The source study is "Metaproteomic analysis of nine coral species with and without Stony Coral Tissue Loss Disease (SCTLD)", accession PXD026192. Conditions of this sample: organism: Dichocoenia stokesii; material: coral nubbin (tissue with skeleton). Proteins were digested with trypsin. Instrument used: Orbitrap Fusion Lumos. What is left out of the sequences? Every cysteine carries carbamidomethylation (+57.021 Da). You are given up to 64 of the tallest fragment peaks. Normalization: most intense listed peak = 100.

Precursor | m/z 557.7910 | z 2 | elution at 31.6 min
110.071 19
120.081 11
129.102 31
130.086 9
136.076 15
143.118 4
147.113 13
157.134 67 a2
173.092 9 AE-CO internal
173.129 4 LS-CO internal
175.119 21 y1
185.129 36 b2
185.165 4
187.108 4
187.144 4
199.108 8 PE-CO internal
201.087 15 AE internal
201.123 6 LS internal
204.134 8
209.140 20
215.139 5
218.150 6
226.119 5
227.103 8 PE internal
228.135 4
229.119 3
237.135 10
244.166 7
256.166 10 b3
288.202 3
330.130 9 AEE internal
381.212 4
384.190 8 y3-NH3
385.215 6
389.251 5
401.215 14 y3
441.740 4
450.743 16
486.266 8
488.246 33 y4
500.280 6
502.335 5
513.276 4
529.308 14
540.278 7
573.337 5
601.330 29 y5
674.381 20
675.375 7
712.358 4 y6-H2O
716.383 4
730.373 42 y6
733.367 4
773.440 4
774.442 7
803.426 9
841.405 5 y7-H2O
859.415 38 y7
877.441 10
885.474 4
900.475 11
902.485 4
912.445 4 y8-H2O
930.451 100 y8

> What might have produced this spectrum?
AIAEELSPER
Certainty: 99%